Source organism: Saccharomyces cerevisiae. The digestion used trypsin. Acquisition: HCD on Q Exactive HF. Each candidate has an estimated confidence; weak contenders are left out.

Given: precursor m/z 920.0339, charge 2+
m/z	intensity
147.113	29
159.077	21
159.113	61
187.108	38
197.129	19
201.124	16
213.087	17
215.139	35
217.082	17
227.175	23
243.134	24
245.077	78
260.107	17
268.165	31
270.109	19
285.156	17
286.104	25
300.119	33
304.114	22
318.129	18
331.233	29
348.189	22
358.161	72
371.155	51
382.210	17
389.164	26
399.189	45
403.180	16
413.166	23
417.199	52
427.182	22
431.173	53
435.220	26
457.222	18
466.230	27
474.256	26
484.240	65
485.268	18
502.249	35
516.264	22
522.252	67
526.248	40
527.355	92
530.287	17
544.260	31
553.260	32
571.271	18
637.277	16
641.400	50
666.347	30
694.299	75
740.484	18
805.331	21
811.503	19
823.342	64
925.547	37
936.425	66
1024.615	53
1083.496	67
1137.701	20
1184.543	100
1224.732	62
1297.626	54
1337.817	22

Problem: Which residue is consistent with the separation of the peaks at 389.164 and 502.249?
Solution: The gap amounts to 113.085; the matching residue is leucine or isoleucine (L/I) at residue mass 113.084.

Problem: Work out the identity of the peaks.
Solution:
147.113 → y_1
331.233 → y_3
527.355 → y_5
641.400 → y_6
811.503 → y_8
925.547 → y_9
1024.615 → y_10
1137.701 → y_11
1224.732 → y_12
1337.817 → y_13
159.077 → b_2
389.164 → b_4
502.249 → b_5
270.109 → b_3-H2O
371.155 → b_4-H2O
484.240 → b_5-H2O
474.256 → a_5
268.165 → internal PVA
285.156 → internal VNA
300.119 → internal SET-H2O
318.129 → internal SET
382.210 → internal AVNP

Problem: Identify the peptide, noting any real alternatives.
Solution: ASETLISIVNAVNPVAIK
Certainty: 0.99
Close rivals: none close

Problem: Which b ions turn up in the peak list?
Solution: b2, b4 and b5.